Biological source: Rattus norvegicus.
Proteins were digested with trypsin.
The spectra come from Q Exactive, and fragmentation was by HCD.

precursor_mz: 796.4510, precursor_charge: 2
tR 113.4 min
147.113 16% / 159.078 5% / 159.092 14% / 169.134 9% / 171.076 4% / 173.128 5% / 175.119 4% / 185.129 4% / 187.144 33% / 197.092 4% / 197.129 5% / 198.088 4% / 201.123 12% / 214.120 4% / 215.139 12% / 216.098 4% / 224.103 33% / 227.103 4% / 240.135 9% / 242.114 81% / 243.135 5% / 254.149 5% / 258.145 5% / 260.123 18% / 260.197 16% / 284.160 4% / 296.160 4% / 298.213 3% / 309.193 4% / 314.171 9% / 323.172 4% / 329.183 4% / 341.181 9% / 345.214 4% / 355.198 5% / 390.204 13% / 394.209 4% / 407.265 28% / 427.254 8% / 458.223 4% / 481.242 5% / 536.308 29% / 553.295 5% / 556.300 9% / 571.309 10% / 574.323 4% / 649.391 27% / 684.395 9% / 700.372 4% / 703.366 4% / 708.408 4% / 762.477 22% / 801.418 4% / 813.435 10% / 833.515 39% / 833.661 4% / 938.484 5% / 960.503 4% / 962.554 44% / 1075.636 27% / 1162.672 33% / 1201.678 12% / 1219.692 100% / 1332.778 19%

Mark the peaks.
147.113 = y1 +K, 260.197 = y2 +L, 407.265 = y3 +F, 536.308 = y4 +E, 649.391 = y5 +L, 762.477 = y6 +L, 833.515 = y7 +A, 962.554 = y8 +E, 1075.636 = y9 +L, 1162.672 = y10 +S, 1219.692 = y11 +G, 1332.778 = y12 +L, 159.078 = b2 +AS, 260.123 = b3 +T, 1201.678 = y11-H2O, 708.408 = y13-H2O^2, 242.114 = b3-H2O, 355.198 = b4-H2O, 173.128 = internal SL-CO, 185.129 = internal AL, 187.144 = internal TL-CO, 197.129 = internal TL-H2O, 201.123 = internal SL, 215.139 = internal TL, 240.135 = internal LGS-H2O, 243.135 = internal LE, 258.145 = internal LGS, 296.160 = internal LEA-H2O, 298.213 = internal ALL, 314.171 = internal LEA, 390.204 = internal LEF, 427.254 = internal LEAL

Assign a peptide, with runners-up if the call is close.
1) ASTLGSLEALLEFLK [0.99]

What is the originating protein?
Eukaryotic translation initiation factor 5B (Eif5b, B2GUV7), residues 981 to 995; number of other genes with the same peptide: 2.

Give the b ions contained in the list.
b2 and b3.

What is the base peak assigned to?
m/z 1219.692 = y11; the last 11 residues (GSLEALLEFLK), charge 1+.